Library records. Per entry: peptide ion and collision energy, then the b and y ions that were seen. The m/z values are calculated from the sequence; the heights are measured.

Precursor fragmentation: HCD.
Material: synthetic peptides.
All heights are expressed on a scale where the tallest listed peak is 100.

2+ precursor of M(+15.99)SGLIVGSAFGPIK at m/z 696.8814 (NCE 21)
m=147.11 h=7 "y1"
m=235.07 h=43 "b2"
m=292.10 h=29 "b3"
m=357.25 h=7 "y3"
m=405.18 h=100 "b4"
m=414.27 h=19 "y4"
m=518.26 h=83 "b5"
m=561.34 h=10 "y5"
m=617.33 h=45 "b6"
m=632.38 h=7 "y6"
m=674.35 h=5 "b7"
m=719.41 h=12 "y7"
m=761.39 h=2 "b8"
m=776.43 h=83 "y8"
m=875.50 h=81 "y9"
m=979.49 h=2 "b10"
m=988.58 h=48 "y10"
m=1101.67 h=7 "y11"
m=1158.69 h=10 "y12"

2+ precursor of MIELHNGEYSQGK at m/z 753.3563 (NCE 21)
m=204.13 h=31 "y2"
m=245.13 h=29 "b2"
m=374.17 h=86 "b3"
m=419.22 h=23 "y4"
m=487.26 h=16 "b4"
m=510.23 h=25 "y9++"
m=566.77 h=48 "y10++"
m=582.29 h=26 "y5"
m=624.32 h=42 "b5"
m=631.29 h=100 "y11++"
m=687.84 h=30 "y12++"
m=738.36 h=22 "b6"
m=768.35 h=45 "y7"
m=882.40 h=65 "y8"
m=924.42 h=32 "b8"
m=1019.45 h=87 "y9"
m=1087.49 h=25 "b9"
m=1132.54 h=48 "y10"
m=1261.58 h=44 "y11"
m=1359.60 h=17 "b12"

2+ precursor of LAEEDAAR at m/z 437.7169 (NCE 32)
m=175.12 h=14 "y1"
m=185.13 h=29 "b2"
m=246.16 h=7 "y2"
m=314.17 h=3 "b3"
m=317.19 h=31 "y3"
m=432.22 h=29 "y4"
m=561.26 h=40 "y5"
m=690.31 h=100 "y6"
m=761.34 h=79 "y7"